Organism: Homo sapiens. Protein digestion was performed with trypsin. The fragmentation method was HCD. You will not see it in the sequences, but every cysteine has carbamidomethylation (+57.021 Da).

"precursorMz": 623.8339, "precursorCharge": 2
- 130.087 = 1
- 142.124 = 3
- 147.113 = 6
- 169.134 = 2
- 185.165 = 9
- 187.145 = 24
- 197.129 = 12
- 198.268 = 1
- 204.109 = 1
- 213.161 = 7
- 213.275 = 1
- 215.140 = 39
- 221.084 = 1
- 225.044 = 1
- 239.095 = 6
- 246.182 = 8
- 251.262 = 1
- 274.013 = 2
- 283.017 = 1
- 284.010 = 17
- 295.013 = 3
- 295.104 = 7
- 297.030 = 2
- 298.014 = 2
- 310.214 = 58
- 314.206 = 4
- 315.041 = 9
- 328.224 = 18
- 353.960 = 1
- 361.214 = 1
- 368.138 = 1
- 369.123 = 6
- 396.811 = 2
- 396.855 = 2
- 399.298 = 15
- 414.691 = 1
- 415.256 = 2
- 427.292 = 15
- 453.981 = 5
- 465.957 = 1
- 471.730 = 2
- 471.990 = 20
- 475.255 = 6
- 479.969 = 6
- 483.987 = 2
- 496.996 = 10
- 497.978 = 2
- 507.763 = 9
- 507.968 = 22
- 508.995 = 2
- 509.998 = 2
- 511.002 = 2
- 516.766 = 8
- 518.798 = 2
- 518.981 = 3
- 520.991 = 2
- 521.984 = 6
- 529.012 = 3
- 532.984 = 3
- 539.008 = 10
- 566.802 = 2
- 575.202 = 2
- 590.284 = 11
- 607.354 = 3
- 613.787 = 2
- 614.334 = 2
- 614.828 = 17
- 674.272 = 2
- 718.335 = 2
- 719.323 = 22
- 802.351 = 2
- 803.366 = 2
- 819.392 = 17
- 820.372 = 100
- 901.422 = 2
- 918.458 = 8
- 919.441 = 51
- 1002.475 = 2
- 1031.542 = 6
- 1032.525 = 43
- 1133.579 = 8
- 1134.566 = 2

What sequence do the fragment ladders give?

A precursor at m/z 623.8339 with charge 2+ means a neutral mass of 1245.653 Da.

Here is the y series, read from the C-terminus and starting from water plus a proton (19.018):
y1 147.113: +128.095 = K
y2 246.182: +99.069 = V
y4 475.255: +229.073 = a gap (could be D + N, in either order)
y5 590.284: +115.029 = tentatively D
y6 719.323: +129.039 = E
y7 820.372: +101.049 = T
y8 919.441: +99.069 = V
y9 1032.525: +113.084 = L/I
y10 1133.579: +101.054 = T
Gap from the last y ion to MH+: 113.08 = L/I

Take a proton (1.007) as the start and read the b series from the N-terminus:
b2 215.140: +214.133 = a gap (could be L/I + T, in either order)
b3 328.224: +113.084 = L/I
b4 427.292: +99.068 = V

Combined: LTLVTE[gap 115.029][gap 229.073]VK. These steps give only the mass of each gap. Each L may be isoleucine.

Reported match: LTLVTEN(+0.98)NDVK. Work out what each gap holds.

Gap 115.029 -> N(+0.98) (115.027)
Gap 229.073 -> ND (229.070)
Total: 1245.645 Da calculated, 1245.653 Da from the precursor.

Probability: 0.95
Matched peaks: 820.372 -> y7 | 310.214 -> b3-H2O | 919.441 -> y8 | 1032.525 -> y9 | 215.140 -> b2 | 187.145 -> a2 | 719.323 -> y6 | 328.224 -> b3 | 614.828 -> parent-H2O++ | 399.298 -> a4 | 427.292 -> b4 | 197.129 -> b2-H2O | 590.284 -> y5 | 185.165 -> int(LV-CO) | 507.763 -> y9-H2O++ | 1133.579 -> y10 | 246.182 -> y2 | 516.766 -> y9++ | 213.161 -> int(LV) | 475.255 -> y4 | 147.113 -> y1 | 314.206 -> int(TLV) | 415.256 -> int(TLVT) | 901.422 -> y8-H2O | 130.087 -> y1-NH3